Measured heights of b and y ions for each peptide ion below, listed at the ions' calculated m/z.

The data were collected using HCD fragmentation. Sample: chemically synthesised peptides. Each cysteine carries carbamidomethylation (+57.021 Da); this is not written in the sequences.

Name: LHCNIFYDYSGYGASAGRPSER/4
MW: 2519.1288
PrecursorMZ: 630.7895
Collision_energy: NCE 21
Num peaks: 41
175.119 16 y1
251.150 13 b2
319.658 34 b5++
351.188 8 y6++
384.191 27 y11+++
386.707 11 y7++
393.192 91 b6++
403.199 4 y12+++
430.223 24 y8++
432.209 48 y13+++
465.741 46 y9++
474.723 54 b7++
486.564 102 y14+++
488.246 6 y4
494.252 331 y10++
524.906 16 y15+++
525.224 49 b4
532.237 161 b8++
575.784 236 y11++
579.261 106 y16+++
604.294 866 y12++
613.769 95 b9++
628.283 40 y17+++
638.308 285 b5
647.810 999 y13++
657.285 106 b10++
678.304 5 b18+++
685.795 22 b11++
729.342 359 y14++
767.327 21 b12++
785.376 230 b6
786.856 424 y15++
795.838 6 b13++
868.387 346 y16++
941.921 40 y17++
948.440 63 b7
1063.467 166 b8
1065.479 31 b19++
1226.530 25 b9
1313.562 4 b10
1370.583 13 b11

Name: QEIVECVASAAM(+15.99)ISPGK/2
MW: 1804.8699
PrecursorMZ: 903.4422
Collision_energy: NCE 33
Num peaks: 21
147.113 89 y1
204.134 189 y2
258.108 942 b2
301.187 999 y3
371.193 876 b3
388.219 706 y4
470.261 135 b4
501.303 139 y5
599.304 80 b5
648.339 142 y6
719.376 193 y7
759.334 25 b6
790.413 148 y8
877.445 352 y9
929.440 22 b8
948.482 564 y10
1047.550 199 y11
1207.581 255 y12
1336.624 296 y13
1435.692 155 y14
1548.776 30 y15

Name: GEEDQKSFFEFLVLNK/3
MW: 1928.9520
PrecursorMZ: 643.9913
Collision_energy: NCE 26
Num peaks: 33
147.113 89 y1
187.071 571 b2
261.156 426 y2
293.700 27 y5++
316.114 80 b3
367.234 138 y6++
374.240 542 y3
431.141 57 b4
461.201 25 b8++
473.308 794 y4
505.289 109 y8++
534.735 68 b9++
559.199 78 b5
586.392 644 y5
599.257 164 b10++
672.791 124 b11++
686.387 82 y11++
687.294 54 b6
729.333 81 b12++
733.461 881 y6
750.417 108 y12++
774.326 107 b7
778.867 24 b13++
807.930 360 y13++
862.503 703 y7
872.451 999 y14++
921.395 384 b8
1009.572 236 y8
1068.463 165 b9
1156.640 24 y9
1197.506 233 b10
1243.672 59 y10
1344.574 82 b11